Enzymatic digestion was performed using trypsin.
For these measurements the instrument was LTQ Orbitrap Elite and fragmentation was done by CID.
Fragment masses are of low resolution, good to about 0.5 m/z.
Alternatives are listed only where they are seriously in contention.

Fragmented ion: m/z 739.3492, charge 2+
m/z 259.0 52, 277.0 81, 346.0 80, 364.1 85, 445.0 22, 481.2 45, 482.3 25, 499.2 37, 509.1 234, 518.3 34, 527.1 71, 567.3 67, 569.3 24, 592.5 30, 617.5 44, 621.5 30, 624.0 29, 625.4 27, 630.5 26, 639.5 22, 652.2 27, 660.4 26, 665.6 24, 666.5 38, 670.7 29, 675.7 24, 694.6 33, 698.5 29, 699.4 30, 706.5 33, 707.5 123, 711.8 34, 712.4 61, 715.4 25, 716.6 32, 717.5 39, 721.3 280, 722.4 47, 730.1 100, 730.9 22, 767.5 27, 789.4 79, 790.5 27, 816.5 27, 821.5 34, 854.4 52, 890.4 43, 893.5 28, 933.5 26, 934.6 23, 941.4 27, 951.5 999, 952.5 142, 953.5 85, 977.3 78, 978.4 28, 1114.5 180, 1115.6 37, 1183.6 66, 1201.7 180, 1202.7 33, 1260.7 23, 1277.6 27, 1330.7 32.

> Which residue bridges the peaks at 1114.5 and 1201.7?
Gap of 87.2 observed, consistent with residue mass 87.0 for serine (S).

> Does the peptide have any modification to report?
Yes. On the peptide: oxidation on M1.

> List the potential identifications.
M(ox)ESYPSTVSYVAK
Probability: 99%

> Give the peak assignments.
567.3 → y5
854.4 → y8
951.5 → y9
1114.5 → y10
1201.7 → y11
1330.7 → y12
277.0 → b2
364.1 → b3
527.1 → b4
1260.7 → b11
933.5 → y9-H2O
1183.6 → y11-H2O
259.0 → b2-H2O
346.0 → b3-H2O
509.1 → b4-H2O
499.2 → a4
730.1 → precursor-H2O++
952.5 → y9 isotope
1115.6 → y10 isotope
1202.7 → y11 isotope

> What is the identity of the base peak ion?
The ion observed at m/z 951.5 is y9. It represents the last 9 residues (PSTVSYVAK), charge 1+.